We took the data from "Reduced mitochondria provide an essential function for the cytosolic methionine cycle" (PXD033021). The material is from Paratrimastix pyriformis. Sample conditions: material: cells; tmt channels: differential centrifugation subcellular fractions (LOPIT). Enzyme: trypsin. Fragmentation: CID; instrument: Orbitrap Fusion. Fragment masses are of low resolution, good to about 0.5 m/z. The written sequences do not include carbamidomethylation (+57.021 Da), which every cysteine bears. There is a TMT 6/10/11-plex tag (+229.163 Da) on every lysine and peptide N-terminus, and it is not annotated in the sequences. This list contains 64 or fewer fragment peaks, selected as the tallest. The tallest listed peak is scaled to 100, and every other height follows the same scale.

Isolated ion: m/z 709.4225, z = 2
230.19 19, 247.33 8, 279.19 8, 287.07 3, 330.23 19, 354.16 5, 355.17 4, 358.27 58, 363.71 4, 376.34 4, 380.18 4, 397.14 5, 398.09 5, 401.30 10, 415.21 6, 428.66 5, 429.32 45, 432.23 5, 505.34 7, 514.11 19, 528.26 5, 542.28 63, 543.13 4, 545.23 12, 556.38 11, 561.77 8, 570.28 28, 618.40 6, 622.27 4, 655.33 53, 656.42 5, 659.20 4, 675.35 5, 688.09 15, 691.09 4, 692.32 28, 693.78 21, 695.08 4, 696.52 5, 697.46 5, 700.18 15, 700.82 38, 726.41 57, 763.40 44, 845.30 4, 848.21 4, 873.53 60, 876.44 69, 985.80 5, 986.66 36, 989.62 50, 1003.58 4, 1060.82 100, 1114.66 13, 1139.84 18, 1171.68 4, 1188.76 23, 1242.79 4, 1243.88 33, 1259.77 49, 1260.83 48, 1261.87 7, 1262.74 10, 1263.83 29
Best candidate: QAILAFLQER (very high)
PTMs: only the fixed ones; Explained intensity: 55%; Bond coverage: 8 of 9; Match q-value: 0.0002; Taxon: Paratrimastix pyriformis; Residues the ladder does not order: E9-R10
Explained peaks: y_3 (432.23), y_4 (545.23), y_5 (692.32), y_6 (763.40), y_7 (876.44), y_8 (989.62), b_1 (358.27), b_2 (429.32), b_3 (542.28), b_4 (655.33), b_5 (726.41), b_6 (873.53), b_7 (986.66), b_8 (1114.66), y_2-NH3 (287.07), y_3-NH3 (415.21), y_4-NH3 (528.26), y_5-NH3 (675.35), a_1 (330.23), a_2 (401.30), p-H2O++ (700.82), b_3 13C (543.13), b_4 13C (656.42)